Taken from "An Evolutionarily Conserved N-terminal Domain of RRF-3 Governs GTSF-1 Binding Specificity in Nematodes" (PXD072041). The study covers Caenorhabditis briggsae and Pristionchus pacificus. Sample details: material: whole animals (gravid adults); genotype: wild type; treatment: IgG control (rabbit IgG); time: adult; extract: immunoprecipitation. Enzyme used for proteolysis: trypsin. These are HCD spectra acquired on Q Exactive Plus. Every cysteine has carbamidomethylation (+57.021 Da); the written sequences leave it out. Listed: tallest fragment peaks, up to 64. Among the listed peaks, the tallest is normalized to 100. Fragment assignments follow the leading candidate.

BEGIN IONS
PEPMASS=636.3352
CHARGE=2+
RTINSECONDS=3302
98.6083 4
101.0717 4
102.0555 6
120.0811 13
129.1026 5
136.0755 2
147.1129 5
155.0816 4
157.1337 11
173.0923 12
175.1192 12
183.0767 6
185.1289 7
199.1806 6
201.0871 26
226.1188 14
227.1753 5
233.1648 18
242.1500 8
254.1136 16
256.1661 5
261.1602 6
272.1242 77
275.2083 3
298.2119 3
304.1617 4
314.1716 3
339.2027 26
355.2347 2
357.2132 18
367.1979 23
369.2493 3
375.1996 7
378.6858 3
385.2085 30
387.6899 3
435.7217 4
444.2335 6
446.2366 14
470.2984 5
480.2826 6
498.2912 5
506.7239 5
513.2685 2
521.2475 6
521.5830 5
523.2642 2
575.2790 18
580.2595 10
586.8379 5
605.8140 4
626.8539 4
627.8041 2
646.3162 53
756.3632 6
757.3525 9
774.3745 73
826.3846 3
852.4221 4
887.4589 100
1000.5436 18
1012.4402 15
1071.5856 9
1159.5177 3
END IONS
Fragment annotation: 101.0717 [imm(Q)], 102.0555 [a1+], 157.1337 [int(AI-CO)], 173.0923 [a2+], 175.1192 [y1+], 183.0767 [b2-H2O+], 185.1289 [int(AI)], 199.1806 [int(IL-CO)], 201.0871 [b2+], 227.1753 [int(IL)], 242.1500 [int(LQ)], 254.1136 [b3-H2O+], 256.1661 [int(AAI)], 272.1242 [b3+], 298.2119 [int(AIL)], 304.1617 [y2+], 355.2347 [int(ILQ)], 357.2132 [a4+], 367.1979 [b4-H2O+], 369.2493 [int(AAIL)], 375.1996 [y3+], 378.6858 [y7-H2O++], 385.2085 [b4+], 387.6899 [y7++], 435.7217 [y8-NH3++], 444.2335 [y8++], 446.2366 [y4+], 470.2984 [a5+], 480.2826 [b5-H2O+], 498.2912 [b5+], 575.2790 [y5+], 646.3162 [y6+], 756.3632 [y7-H2O+], 757.3525 [y7-NH3+], 774.3745 [y7+], 887.4589 [y8+], 1000.5436 [y9+], 1071.5856 [y10+]
Putative IDs:
1) EAAILQAEAAER (prob. 99%)
Modified residues: none
Error: +3.2 ppm
Matched intensity: 78%
Bond coverage: 10 of 11
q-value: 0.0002
Organism: Pristionchus pacificus